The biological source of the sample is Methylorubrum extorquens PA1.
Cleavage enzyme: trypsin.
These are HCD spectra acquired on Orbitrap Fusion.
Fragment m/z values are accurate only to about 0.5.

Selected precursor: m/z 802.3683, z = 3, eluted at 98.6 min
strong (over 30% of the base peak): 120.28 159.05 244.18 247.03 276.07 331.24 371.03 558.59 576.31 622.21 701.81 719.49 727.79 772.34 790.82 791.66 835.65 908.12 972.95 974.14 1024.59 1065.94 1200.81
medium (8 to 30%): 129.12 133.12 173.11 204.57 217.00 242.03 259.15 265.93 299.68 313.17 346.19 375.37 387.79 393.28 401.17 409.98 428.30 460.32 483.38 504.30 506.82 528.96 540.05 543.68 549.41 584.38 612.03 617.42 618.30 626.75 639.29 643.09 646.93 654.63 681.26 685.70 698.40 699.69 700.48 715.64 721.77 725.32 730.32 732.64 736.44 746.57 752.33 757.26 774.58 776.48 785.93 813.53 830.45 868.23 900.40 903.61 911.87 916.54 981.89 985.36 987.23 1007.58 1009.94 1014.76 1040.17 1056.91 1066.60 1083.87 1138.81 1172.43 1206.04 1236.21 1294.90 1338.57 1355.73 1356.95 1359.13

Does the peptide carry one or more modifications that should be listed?
Yes, this peptide has carbamidomethylation on C2.

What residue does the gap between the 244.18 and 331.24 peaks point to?
The spacing comes out at 87.06. That corresponds to serine (S), residue mass 87.03.

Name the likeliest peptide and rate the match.
#1 DC(cam)WENYRDESFIAQFLSPK (very strong, 99%)

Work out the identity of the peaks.
y2 +PK = 244.18, y3 +S = 331.24, y6 +QFL = 719.49, y8 +IA = 903.61, y17^2 = 1065.94, b2 +DC(cam) = 276.07, b7 = 1024.59, y1-18 = 129.12, y15^2 or b14^2 = 908.12, Imm-F = 120.28, Imm-W = 159.05

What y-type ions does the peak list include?
y2, y3, y6, y8 and y17.